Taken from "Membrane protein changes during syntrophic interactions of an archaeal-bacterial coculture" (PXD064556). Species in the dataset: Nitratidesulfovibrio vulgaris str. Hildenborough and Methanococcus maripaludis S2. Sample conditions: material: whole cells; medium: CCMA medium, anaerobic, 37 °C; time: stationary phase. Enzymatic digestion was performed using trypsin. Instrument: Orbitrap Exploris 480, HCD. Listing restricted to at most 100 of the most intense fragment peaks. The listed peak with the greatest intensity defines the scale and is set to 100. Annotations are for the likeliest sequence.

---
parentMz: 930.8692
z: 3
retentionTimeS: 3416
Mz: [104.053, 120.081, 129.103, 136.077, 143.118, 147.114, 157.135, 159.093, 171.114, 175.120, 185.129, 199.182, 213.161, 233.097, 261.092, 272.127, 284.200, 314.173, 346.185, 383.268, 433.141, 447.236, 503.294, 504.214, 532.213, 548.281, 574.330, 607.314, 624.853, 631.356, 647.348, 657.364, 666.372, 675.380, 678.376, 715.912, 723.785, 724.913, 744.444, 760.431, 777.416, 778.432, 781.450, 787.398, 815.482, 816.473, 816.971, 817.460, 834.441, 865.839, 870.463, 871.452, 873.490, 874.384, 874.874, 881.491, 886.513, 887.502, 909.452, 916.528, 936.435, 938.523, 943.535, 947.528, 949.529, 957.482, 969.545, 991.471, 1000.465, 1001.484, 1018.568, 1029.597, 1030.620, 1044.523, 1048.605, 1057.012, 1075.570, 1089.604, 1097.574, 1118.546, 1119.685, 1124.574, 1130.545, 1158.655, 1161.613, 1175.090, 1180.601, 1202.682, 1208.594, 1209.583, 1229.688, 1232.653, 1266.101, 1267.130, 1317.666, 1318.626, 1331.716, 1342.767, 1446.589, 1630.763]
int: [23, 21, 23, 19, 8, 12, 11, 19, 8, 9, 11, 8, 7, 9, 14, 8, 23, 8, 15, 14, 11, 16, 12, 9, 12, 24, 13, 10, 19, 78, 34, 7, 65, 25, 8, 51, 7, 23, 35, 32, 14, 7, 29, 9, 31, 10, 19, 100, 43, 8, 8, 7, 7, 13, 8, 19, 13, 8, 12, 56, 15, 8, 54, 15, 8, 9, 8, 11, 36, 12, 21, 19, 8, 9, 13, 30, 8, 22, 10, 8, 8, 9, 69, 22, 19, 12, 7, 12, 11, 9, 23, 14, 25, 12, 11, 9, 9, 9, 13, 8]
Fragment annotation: {"y1 +R": 175.120, "y4 +GGG": 346.185, "y5 +T": 447.236, "y6 +T": 548.281, "y7 +V": 647.348, "y8 +L": 760.431, "y9 +G": 817.460, "y10 +V": 916.528, "y11 +I": 1029.597, "y12 +E": 1158.655, "y13 +A": 1229.688, "y14 +L": 1342.767, "b2 +LG": 171.114, "b10": 1048.605, "b12^2+ +AE": 624.853, "b13^2+ +T": 675.380, "b14^2+ +V": 724.913, "b15^2+ +L": 781.450, "b16^2+ +A": 816.971, "b17^2+ +E": 881.491, "y20-17^2+": 969.545, "y24-18^2+": 1202.682, "b10-18": 1030.620, "b13-18": 1331.716, "b13-18^2+": 666.372, "b14-18^2+": 715.912, "a2": 143.118, "int. LVA": 284.200, "int. LAE": 314.173, "int. VLVA": 383.268}
Match: LGTPPRDVLVAETVLAEIVGLVTTGGGR
Confidence: 99%
Formula: C123H212N34O39 | Mass error: +7.4 ppm | Share of listed intensity explained: 40% | Bond coverage: 16 of 27 | Protein: Molybdenum-pterin binding domain protein/site-specific recombinase, phage integrase family (DVU_0771, Q72E08) | Position in protein: 96-123 | Residues the ladder does not order: L1-G2, T3-V10, A11-E12